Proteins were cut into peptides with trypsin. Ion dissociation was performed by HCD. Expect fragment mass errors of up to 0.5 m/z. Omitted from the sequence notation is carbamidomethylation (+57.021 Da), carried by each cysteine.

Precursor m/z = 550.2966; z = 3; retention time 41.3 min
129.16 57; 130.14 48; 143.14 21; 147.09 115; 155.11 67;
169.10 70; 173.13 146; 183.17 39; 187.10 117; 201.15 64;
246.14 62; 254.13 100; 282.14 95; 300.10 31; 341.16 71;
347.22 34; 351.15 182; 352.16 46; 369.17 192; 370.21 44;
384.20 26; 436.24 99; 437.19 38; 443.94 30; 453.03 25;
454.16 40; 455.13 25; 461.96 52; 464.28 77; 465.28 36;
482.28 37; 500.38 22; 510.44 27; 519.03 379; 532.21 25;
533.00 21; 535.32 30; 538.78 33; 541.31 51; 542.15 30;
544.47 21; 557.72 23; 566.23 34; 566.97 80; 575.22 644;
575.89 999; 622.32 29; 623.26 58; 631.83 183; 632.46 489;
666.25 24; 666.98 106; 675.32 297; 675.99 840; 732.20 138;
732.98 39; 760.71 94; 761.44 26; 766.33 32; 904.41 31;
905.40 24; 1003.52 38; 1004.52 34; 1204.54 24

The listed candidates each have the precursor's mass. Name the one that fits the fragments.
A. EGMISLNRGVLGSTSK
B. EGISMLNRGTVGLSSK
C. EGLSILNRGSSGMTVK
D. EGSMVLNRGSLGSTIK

Option C.

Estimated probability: 99%
Identified fragments: 147.09 y1+, 246.14 y2+, 347.22 y3+, 535.32 y5+, 622.32 y6+, 766.33 y8+, 519.03 y10++, 575.22 y11++, 631.83 y12++, 675.32 y13++, 732.20 y14++, 760.71 y15++, 187.10 b2+, 300.10 b3+, 500.38 b5+, 557.72 b11++, 129.16 y1-H2O+, 169.10 b2-H2O+, 282.14 b3-H2O+, 369.17 b4-H2O+, 370.21 b4-H2O+ iso1